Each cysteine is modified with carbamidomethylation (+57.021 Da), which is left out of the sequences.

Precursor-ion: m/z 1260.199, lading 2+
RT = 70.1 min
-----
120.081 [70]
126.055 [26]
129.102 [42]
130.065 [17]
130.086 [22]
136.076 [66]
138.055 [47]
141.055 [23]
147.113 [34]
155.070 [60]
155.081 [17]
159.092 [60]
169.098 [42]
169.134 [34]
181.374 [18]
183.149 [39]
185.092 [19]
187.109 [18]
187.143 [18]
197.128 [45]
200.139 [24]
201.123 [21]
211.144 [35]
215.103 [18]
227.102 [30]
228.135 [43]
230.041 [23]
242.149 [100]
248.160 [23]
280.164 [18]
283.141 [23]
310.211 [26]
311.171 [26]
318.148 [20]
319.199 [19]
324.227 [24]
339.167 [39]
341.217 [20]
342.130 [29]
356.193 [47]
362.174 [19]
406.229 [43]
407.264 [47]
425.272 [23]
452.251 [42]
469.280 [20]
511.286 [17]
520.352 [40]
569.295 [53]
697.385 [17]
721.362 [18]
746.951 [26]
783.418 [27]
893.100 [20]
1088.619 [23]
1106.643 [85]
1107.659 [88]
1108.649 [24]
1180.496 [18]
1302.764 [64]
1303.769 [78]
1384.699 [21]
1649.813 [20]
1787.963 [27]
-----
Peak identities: 147.113 y1 +K, 248.160 y2 +T, 319.199 y3 +A, 406.229 y4 +S, 569.295 y5 +Y, 783.418 y7 +TI, 1106.643 y10 +PLL, 1302.764 y12 +PV, 242.149 b3 +GAI, 469.280 b5 +LN, 129.102 y1-H2O, 130.086 y1-NH3, 452.251 b5-NH3, 310.211 int. LPV, 318.148 int. GM(+15.99)L, 324.227 int. PLL, 341.217 int. ILN, 407.264 int. LPVP, 520.352 int. PVPLL, 136.076 imm(Y), 1303.769 y12 isotope
Potential peptides: {"GAILNISSGSGM(+15.99)LPVPLLTIYSATK": "90%"}
Elemental formula: C113H191N27O35S | Monoisotopic mass: 2518.3717 Da | Intensity explained: 41% | From protein: Very-long-chain 3-oxoacyl-CoA reductase (HSD17B12, Q53GQ0) | Residues: 182-206 | Taxon: Homo sapiens | Measured neutral mass: 2518.383 Da

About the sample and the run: The sample is from Homo sapiens. NP-40 lysis, anti-Flag M2 immunopurification, 3×Flag peptide elution, on-bead LysC/trypsin digestion, HLB desalting; Evosep LC on CSH C18 column, Q Exactive Plus DDA (top 20, HCD). Sample details: strain: MDA-MB-468; material: cell lysate; extract: anti-Flag immunopurification, on-bead digest. Enzymatic digestion was performed using trypsin. Acquisition details: instrument Q Exactive Plus, fragmentation HCD.